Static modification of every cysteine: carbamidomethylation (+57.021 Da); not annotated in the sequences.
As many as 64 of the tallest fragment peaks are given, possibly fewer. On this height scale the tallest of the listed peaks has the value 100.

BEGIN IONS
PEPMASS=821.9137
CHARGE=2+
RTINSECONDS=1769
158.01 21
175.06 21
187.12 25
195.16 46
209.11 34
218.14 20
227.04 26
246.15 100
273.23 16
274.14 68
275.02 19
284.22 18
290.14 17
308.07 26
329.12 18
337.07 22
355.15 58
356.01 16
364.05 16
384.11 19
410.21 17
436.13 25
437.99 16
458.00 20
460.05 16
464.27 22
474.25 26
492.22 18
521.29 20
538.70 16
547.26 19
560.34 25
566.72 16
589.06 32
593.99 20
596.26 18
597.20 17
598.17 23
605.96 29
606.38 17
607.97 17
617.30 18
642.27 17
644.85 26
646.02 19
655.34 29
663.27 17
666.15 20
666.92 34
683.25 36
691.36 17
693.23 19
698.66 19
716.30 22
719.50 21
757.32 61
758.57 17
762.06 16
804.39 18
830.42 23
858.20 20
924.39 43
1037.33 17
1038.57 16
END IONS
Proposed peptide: SWSQGHLQINHHAK
Posterior probability: 0.99
PTMs: none; Elemental formula: C72H107N25O20; Theoretical neutral mass: 1641.8124 Da; Precursor mass error: +0.3 ppm; Bonds covered: 7 of 13; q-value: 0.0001; Precursor neutral mass: 1641.813 Da; Residues whose order the peaks leave open: S1-W2, S3-H6, L7-Q8, A13-K14
Fragment matches:
218.14	y2
355.15	y3
492.22	y4
606.38	y5
719.50	y6
274.14	b2
683.25	b6
924.39	b8
474.25	y4-H2O
830.42	y7-NH3
666.15	b6-NH3
246.15	a2
655.34	a6
356.01	y3 M+1

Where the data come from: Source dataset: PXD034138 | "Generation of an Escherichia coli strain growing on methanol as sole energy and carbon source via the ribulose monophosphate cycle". The sample was obtained from Escherichia coli. Conditions of this sample: material: cells. The digestion used trypsin. The instrument used was Orbitrap Fusion Lumos. The fragment scans are low resolution (about ±0.5 m/z).